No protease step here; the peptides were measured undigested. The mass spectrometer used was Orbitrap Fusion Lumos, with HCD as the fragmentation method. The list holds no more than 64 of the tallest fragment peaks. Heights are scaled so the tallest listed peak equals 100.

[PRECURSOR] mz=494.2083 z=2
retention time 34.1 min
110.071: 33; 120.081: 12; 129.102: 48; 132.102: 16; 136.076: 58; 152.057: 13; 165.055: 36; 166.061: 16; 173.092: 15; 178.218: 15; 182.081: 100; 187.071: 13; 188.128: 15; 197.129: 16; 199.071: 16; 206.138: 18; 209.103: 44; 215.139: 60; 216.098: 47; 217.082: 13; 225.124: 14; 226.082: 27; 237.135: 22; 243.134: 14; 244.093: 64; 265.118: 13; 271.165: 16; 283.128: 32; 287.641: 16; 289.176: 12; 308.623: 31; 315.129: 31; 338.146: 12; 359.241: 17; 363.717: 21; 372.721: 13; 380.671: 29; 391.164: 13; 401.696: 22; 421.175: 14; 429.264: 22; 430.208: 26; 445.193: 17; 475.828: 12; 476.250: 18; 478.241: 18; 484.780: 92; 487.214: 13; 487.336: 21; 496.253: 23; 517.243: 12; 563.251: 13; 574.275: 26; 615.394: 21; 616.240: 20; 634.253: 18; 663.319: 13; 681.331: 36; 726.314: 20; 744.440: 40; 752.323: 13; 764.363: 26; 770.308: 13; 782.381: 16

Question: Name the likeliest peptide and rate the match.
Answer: NEAATM(ox)ATY
Probability: 99%

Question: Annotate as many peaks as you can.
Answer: 136.076 imm. Y, 182.081 y1+, 216.098 a2+, 226.082 b2-H2O+, 244.093 b2+, 265.118 y2-H2O+, 283.128 y2+, 315.129 b3+, 391.164 internal AATM(ox), 421.175 internal TM(ox)AT, 487.214 b5+, 616.240 b6-H2O+, 634.253 b6+, 726.314 y7-H2O+

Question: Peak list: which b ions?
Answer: b2, b3, b5 and b6.

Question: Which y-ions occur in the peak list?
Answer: y1 and y2.